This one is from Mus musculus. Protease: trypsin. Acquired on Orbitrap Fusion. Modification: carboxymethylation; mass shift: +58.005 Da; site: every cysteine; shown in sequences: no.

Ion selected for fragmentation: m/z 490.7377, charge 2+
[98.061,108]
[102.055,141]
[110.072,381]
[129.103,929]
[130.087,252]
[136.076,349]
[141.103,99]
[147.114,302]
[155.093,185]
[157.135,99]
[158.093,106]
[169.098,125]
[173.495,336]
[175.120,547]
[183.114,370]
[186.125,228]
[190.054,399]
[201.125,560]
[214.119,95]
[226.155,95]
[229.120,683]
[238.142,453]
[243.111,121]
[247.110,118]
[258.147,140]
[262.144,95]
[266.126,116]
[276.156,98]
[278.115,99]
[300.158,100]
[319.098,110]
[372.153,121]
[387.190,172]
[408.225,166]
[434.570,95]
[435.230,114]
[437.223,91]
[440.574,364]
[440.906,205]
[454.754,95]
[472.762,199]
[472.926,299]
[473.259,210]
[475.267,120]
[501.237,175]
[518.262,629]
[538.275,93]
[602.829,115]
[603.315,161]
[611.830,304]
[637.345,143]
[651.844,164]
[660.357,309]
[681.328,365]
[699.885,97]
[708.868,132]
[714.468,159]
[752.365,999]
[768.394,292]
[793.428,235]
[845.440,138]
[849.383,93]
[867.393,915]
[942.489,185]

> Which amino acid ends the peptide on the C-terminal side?
Lysine (K).

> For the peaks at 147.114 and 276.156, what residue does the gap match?
Difference 129.042, in line with glutamate (E) (residue mass 129.043).

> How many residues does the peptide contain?
Residues: 8.

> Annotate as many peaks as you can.
147.114 (y1 +K) | 276.156 (y2 +E) | 518.262 (y4 +NQ) | 681.328 (y5 +Y) | 752.365 (y6 +A) | 867.393 (y7 +D) | 229.120 (b2 +LD) | 300.158 (b3 +A) | 129.103 (y1-H2O) | 130.087 (y1-NH3) | 258.147 (y2-H2O) | 387.190 (y3-NH3) | 501.237 (y4-NH3) | 849.383 (y7-H2O) | 201.125 (a2) | 372.153 (int(NQE)) | 102.055 (imm. E) | 136.076 (imm. Y)

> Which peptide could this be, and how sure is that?
LDAYNQEK (0.99)

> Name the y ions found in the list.
y1, y2, y4, y5, y6 and y7.